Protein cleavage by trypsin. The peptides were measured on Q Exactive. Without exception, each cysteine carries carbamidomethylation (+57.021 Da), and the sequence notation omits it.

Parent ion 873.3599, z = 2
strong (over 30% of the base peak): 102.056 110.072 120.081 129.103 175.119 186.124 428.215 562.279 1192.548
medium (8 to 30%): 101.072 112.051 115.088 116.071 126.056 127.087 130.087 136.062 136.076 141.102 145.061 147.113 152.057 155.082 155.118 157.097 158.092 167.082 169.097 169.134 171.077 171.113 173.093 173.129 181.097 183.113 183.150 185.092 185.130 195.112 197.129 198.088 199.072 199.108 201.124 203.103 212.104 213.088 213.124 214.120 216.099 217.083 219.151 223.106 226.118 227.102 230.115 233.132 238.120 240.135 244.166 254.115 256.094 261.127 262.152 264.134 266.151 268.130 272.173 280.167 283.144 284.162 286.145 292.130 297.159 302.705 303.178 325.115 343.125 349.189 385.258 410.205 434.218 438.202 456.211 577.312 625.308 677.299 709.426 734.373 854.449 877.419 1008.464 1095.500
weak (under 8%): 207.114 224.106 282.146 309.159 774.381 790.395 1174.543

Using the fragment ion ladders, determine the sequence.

The neutral mass calculated from the precursor m/z 873.3599 and charge 2+ is 1744.705 Da.

y series from the C-terminal end, starting value H2O + H+ (19.018):
y1 175.119: +156.101 = R
y2 303.178: +128.059 = Q
y3 434.218: +131.040 = M
y4 562.279: +128.061 = Q
y5 677.299: +115.020 = D
y6 790.395: +113.096 = L/I
y7 877.419: +87.024 = S
y8 1008.464: +131.045 = M
y9 1095.500: +87.036 = S
y10 1192.548: +97.048 = P
Remaining mass between the last y ion and MH+: 553.16 = a gap, not read here

From these steps alone: [553.16 Da]PSMSLDQMQR. Leu and Ile weigh the same, so both are written L.

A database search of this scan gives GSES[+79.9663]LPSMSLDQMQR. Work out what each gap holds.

Gap 553.16 -> GSES[+79.9663]L (553.179)
Whole peptide: calculated 1744.716 Da, measured 1744.705.

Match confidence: high
Ion assignments: 175.119 (y1), 303.178 (y2), 434.218 (y3), 562.279 (y4), 677.299 (y5), 790.395 (y6), 877.419 (y7), 1008.464 (y8), 1095.500 (y9), 1192.548 (y10), 145.061 (b2), 158.092 (y1-NH3), 1174.543 (y10-H2O), 256.094 (b3-H2O), 343.125 (b4-H3PO4), 456.211 (b5-H3PO4), 101.072 (Q immonium), 102.056 (E immonium)